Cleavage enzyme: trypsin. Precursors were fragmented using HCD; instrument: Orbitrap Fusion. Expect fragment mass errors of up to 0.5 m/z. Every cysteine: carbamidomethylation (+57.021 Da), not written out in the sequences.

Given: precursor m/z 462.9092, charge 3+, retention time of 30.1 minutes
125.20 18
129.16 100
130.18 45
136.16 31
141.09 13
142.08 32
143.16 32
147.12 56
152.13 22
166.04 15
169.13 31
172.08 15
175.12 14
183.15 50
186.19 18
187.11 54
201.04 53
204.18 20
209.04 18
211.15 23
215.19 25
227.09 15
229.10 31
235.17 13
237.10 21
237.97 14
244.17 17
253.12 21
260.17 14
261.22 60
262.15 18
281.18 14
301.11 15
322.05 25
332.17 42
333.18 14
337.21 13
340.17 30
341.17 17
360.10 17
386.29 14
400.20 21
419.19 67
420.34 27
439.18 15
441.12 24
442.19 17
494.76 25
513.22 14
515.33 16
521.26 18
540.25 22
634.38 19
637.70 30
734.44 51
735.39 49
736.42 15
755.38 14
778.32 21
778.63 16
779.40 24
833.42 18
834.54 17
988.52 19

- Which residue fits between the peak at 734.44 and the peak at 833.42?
  Observed difference: 98.98. Matching residue: valine (V). Residue mass: 99.07.

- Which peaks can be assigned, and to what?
  147.12 -> y(1), 204.18 -> y(2), 261.22 -> y(3), 332.17 -> y(4), 419.19 -> y(5), 734.44 -> y(8), 833.42 -> y(9), 637.70 -> y(13)++, 215.19 -> b(2), 129.16 -> y(1)-H2O, 186.19 -> y(2)-H2O, 244.17 -> y(3)-NH3, 515.33 -> y(6)-NH3, 187.11 -> a(2) or y(2)-NH3, 420.34 -> y(5) M+1

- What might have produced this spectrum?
  LTSDHVTTISAGGK
P(correct): 0.99